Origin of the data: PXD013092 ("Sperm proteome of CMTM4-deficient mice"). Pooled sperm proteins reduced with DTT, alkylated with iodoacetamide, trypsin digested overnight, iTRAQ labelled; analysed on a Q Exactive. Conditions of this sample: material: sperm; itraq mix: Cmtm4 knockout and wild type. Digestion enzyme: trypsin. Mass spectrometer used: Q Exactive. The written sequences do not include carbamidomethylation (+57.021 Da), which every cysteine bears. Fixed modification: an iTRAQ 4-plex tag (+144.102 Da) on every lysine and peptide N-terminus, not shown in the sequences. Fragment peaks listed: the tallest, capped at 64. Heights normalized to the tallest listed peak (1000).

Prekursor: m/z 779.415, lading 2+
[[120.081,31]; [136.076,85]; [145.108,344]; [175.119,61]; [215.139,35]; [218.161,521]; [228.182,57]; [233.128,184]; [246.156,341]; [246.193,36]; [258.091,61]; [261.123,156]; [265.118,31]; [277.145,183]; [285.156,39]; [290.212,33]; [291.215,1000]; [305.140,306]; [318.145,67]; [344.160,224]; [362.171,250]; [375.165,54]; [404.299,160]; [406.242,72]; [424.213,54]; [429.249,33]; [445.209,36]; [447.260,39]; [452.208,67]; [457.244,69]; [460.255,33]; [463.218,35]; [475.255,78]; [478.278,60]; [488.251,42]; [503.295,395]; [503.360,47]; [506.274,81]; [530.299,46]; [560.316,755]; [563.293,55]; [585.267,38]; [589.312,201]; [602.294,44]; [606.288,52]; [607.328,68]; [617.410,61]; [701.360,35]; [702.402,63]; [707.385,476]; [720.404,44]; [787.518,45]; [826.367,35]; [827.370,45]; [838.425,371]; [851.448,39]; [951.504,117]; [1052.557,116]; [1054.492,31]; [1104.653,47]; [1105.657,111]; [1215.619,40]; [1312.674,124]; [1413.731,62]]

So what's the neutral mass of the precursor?
1556.815 Da, the result of (m/z minus 1.00728) times 2.

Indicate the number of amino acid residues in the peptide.
The peptide is 11 residues long.

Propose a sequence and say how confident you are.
{"TPYTIMFGPDK": "99%"}

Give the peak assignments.
120.08 is immonium F; 136.08 is immonium Y; 145.11 is whole tag; 215.14 is internal-TI; 218.16 is a1; 233.13 is internal-PY-CO; 246.16 is b1; 261.12 is internal-PY; 265.12 is internal-YT; 291.22 is y1; 344.16 is internal-PYT-H2O; 362.17 is internal-PYT; 406.24 is y2; 475.26 is internal-PYTI; 478.28 is a3; 503.30 is y3; 506.27 is b3; 560.32 is y4; 589.31 is b4-H2O; 707.39 is y5; 720.40 is b5; 838.43 is y6; 851.45 is b6; 951.50 is y7; 1052.56 is y8; 1215.62 is y9; 1312.67 is y10